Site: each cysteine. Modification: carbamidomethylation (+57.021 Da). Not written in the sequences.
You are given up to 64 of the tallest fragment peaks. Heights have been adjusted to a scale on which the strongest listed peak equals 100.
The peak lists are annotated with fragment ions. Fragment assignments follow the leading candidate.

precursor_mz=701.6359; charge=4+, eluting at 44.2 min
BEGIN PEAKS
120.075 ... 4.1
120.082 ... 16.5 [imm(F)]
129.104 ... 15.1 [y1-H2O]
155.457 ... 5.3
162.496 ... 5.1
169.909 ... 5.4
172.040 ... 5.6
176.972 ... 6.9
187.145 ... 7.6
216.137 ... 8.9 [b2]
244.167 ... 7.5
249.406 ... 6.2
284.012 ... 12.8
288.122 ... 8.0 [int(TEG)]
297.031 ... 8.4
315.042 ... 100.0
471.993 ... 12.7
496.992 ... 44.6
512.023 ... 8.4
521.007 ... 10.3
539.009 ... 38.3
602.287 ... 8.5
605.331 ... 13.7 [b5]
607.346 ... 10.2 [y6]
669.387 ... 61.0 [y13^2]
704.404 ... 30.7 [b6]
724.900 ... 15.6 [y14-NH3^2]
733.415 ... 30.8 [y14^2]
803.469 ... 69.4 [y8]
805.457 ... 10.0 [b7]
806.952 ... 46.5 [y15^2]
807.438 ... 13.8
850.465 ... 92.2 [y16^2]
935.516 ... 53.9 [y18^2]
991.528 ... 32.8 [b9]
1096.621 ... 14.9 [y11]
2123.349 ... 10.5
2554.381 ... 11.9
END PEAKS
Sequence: SKEIFVTEGLSFQLQGHVPVASSSKK
Certainty: confident, 99%
Lower-ranked matches: none in contention
Mods: none
Molecular formula: C126H203N33O39
Precursor mass error: +8.2 ppm
Bond coverage: 13 of 25
Protein: Apoptosis facilitator Bcl-2-like protein 14 (BCL2L14, Q9BZR8)
Species: Homo sapiens

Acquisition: Organism(s): Homo sapiens. Proteins were cut into peptides with trypsin. For these spectra the fragmentation method was HCD.